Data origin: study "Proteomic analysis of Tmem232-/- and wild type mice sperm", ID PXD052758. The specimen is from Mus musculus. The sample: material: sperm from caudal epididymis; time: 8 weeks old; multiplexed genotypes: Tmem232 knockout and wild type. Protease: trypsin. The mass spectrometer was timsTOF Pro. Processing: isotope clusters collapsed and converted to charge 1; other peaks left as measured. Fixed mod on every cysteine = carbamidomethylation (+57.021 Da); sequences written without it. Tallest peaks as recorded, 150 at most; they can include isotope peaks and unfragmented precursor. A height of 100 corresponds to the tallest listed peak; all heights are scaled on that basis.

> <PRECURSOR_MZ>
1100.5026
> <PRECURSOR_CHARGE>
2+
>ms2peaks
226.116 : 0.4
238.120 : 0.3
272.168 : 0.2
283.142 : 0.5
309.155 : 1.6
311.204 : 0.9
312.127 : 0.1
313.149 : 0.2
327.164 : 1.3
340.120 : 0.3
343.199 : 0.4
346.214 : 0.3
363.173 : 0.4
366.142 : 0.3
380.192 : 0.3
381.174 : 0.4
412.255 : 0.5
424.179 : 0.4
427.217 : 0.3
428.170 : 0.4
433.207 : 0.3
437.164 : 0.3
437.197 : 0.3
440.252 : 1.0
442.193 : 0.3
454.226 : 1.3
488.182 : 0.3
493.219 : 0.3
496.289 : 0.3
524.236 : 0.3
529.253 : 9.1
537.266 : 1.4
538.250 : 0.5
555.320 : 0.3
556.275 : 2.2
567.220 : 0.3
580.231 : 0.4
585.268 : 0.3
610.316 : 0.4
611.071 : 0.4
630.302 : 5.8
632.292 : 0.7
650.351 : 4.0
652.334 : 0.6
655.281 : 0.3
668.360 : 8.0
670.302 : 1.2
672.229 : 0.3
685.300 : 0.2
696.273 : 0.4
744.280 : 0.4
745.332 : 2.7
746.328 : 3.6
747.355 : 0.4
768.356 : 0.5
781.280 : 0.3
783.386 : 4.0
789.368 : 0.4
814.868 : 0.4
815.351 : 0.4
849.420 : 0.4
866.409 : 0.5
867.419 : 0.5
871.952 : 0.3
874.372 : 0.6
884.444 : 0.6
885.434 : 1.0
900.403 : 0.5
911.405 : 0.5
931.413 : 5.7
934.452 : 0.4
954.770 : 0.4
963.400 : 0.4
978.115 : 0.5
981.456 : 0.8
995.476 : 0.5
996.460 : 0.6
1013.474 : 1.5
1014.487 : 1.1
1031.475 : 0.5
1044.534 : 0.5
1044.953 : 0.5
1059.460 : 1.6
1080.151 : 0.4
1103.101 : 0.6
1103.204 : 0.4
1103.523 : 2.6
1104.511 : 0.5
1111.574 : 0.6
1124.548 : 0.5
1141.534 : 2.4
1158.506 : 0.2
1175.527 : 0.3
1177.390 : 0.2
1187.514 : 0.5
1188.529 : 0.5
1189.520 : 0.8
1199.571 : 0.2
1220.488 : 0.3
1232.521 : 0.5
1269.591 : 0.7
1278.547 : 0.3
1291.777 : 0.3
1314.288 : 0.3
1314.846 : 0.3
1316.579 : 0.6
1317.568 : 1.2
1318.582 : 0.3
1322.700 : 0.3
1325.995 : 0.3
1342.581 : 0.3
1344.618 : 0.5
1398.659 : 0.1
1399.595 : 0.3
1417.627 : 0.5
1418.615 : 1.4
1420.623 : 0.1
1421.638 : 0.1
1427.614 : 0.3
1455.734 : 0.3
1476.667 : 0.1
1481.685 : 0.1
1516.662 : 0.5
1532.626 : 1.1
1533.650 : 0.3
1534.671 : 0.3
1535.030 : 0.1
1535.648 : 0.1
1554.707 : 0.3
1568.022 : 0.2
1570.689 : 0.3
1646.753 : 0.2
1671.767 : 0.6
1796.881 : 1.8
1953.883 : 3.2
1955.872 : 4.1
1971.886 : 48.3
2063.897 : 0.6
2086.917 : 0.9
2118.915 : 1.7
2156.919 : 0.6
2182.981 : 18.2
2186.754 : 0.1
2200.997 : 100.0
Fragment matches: int. PQ = 226.12, y2 = 272.17, int. PQT-H2O = 309.16, int. PQT = 327.16, int. QTL = 343.20, b4-NH3 = 437.20, int. PQTL = 440.25, int. DPQT = 442.19, b4 = 454.23, y4 = 529.25, b5-H2O = 537.27, b5-NH3 = 538.25, y9-H2O 2+ = 585.27, y5 = 630.30, b6-H2O = 650.35, b6 = 668.36, y6 = 745.33, b7 = 783.39, b8-H2O = 866.41, b8-NH3 = 867.42, b8 = 884.44, y7 = 931.41, b9-H2O = 995.48, b9-NH3 = 996.46, b9 = 1013.47, b9 isotope = 1014.49, y8 = 1059.46, b10 = 1141.53, y9 = 1187.51, b11 = 1269.59, y10 = 1316.58, y11-H2O = 1399.60, y11 = 1417.63, y12 = 1532.63, b13 = 1570.69, b14 = 1671.77, y16-H2O = 1953.88, y16 = 1971.89, y17 = 2086.92
Leading candidate: LDPQTLDTEQQWDTPCPR (firm)
Modified residues: only the fixed ones
Chemical formula: C93H142N26O34S
Calculated mass: 2198.9902 Da
Mass error: +0.2 ppm
Explained intensity: 40%
Cleavages seen: 13 of 17
Protein: Olfactomedin-like protein 3 (Olfml3, Q8BK62)
Neutral mass: 2198.991 Da